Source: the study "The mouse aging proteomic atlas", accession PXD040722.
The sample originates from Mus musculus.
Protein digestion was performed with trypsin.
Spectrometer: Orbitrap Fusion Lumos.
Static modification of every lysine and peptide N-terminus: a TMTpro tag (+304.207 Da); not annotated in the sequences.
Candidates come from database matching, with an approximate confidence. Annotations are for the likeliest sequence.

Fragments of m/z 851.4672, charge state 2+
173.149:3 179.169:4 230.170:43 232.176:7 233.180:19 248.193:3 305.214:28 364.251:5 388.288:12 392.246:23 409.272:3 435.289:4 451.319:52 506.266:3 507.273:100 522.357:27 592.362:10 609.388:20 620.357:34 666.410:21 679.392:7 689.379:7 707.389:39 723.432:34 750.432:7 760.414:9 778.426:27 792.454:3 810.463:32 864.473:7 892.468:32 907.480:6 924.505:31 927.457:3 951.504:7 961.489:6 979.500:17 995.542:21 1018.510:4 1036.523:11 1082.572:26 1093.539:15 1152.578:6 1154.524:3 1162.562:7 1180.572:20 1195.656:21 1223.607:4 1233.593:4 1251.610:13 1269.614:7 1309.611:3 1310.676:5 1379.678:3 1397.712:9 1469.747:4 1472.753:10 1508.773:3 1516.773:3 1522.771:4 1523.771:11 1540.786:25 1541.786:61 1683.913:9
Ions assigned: cleaved tag = 305.214, a1 = 364.251, b1 = 392.246, y1 = 451.319, b2 = 507.273, y2 = 522.357, a3 = 592.362, y3 = 609.388, b3 = 620.357, y4 = 666.410, a4 = 679.392, b4-H2O = 689.379, b4 = 707.389, y5 = 723.432, a5 = 750.432, b5-H2O = 760.414, b5 = 778.426, y6-H2O = 792.454, y6 = 810.463, a6 = 864.473, b6 = 892.468, y7-NH3 = 907.480, y7 = 924.505, a7 = 951.504, b7-H2O = 961.489, b7 = 979.500, y8 = 995.542, b8-H2O = 1018.510, b8 = 1036.523, y9 = 1082.572, b9 = 1093.539, a10 = 1152.578, b10-H2O = 1162.562, b10 = 1180.572, y10 = 1195.656, b11-H2O = 1233.593, b11 = 1251.610, y11 = 1310.676
ID: SDLSANSGGSAK
Match confidence: very strong
Chemical formula: C58[13C]14H122N16[15N]4O26; Calculated mass: 1700.9190 Da; Error: +0.5 ppm; Share of listed intensity explained: 74%; Bonds covered: 11 of 11; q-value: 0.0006; Protein: Sodium/potassium-transporting ATPase subunit gamma (Fxyd2, Q04646); Organism: Mus musculus; Neutral mass: 1700.920 Da; Specificity: one end was not made by the enzyme